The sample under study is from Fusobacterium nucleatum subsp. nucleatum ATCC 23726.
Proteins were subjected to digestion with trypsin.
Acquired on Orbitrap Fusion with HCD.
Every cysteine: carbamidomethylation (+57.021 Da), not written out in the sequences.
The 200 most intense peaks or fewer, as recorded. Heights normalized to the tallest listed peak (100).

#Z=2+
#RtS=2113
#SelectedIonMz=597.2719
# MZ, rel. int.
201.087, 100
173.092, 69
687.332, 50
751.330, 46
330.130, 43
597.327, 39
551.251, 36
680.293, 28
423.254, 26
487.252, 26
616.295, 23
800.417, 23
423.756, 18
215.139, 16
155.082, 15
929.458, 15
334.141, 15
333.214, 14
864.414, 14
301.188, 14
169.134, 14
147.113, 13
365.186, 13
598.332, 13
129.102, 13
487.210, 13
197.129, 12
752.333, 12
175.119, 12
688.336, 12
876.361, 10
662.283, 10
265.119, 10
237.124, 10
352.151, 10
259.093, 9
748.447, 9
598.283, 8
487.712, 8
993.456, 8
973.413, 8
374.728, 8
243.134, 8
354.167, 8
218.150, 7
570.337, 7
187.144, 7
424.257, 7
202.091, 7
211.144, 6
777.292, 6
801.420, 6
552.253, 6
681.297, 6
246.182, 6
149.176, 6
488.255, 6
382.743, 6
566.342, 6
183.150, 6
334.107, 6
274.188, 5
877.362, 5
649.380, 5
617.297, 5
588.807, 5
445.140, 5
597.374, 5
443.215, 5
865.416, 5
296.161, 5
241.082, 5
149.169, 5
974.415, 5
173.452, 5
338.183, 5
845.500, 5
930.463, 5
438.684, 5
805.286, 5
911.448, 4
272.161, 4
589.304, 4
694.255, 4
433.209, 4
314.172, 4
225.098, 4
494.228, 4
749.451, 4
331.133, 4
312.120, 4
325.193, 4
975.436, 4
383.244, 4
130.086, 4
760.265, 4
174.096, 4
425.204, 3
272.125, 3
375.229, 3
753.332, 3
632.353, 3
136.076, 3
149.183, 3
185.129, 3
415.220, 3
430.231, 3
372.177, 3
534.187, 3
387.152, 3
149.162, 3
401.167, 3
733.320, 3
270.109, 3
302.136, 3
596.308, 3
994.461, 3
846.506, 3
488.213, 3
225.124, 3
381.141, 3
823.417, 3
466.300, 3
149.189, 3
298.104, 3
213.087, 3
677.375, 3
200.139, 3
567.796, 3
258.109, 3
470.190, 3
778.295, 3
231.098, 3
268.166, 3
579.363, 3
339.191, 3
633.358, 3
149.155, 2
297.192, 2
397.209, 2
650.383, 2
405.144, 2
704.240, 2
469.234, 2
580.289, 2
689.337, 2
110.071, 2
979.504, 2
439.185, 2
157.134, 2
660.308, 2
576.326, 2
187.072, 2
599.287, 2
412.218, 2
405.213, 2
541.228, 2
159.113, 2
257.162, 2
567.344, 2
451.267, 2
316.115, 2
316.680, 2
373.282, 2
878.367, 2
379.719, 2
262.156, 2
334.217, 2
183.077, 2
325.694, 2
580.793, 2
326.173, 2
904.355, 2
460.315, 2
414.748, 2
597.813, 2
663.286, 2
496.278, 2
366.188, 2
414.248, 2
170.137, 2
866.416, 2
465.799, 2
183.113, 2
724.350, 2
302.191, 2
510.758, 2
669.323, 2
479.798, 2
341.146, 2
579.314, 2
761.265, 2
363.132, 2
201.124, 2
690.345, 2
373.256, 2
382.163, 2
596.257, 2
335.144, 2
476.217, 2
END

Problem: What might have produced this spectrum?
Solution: AEELAEGEM[Oxidation]AK
Confidence: very high

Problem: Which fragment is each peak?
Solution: 147.113 [y1]; 218.150 [y2]; 365.186 [y3]; 494.228 [y4]; 551.251 [y5]; 680.293 [y6]; 751.330 [y7]; 864.414 [y8]; 993.456 [y9]; 201.087 [b2]; 330.130 [b3]; 443.215 [b4]; 129.102 [y1-H2O]; 130.086 [y1-NH3]; 200.139 [y2-H2O]; 201.124 [y2-NH3]; 301.188 [y3-CH4SO]; 430.231 [y4-CH4SO]; 476.217 [y4-H2O]; 487.252 [y5-CH4SO]; 616.295 [y6-CH4SO]; 662.283 [y6-H2O]; 687.332 [y7-CH4SO]; 733.320 [y7-H2O]; 800.417 [y8-CH4SO]; 929.458 [y9-CH4SO]; 183.077 [b2-H2O]; 312.120 [b3-H2O]; 425.204 [b4-H2O]; 173.092 [a2]; 302.136 [a3]; 415.220 [a4]; 157.134 [internal-LA-CO]; 185.129 [internal-LA]; 187.072 [internal-EG]; 215.139 [internal-EL-CO]; 225.124 [internal-EL-H2O]; 231.098 [internal-EE-CO]; 241.082 [internal-EE-H2O]; 243.134 [internal-EL]; 258.109 [internal-AEG]; 259.093 [internal-EE]; 296.161 [internal-ELA-H2O]; 298.104 [internal-EGE-H2O]; 314.172 [internal-ELA]; 316.115 [internal-EGE]; 334.107 [internal-GEM[Oxidation]]; 354.167 [internal-EEL-H2O]; 372.177 [internal-EEL]; 387.152 [internal-AEGE]; 405.144 [internal-GEM[Oxidation]A]; 174.096 [a2 13C]; 202.091 [b2 13C]; 302.191 [y3-CH4SO 13C]; 331.133 [b3 13C]; 366.188 [y3 13C]; 488.255 [y5-CH4SO 13C]; 552.253 [y5 13C]; 617.297 [y6-CH4SO 13C]; 663.286 [y6-H2O 13C]; 681.297 [y6 13C]; 688.336 [y7-CH4SO 13C]; 689.337 [y7-CH4SO 13C2]; 690.345 [y7-CH4SO 13C3]; 752.333 [y7 13C]; 753.332 [y7 13C2]; 801.420 [y8-CH4SO 13C]; 865.416 [y8 13C]; 866.416 [y8 13C2]; 930.463 [y9-CH4SO 13C]; 994.461 [y9 13C]

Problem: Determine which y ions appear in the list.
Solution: y1, y2, y3, y4, y5, y6, y7, y8 and y9.

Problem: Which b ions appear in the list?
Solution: b2, b3 and b4.

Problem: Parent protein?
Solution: Nucleoid-associated protein HMPREF0397_1747 (HMPREF0397_1747, D5REW2), residues 95 to 105.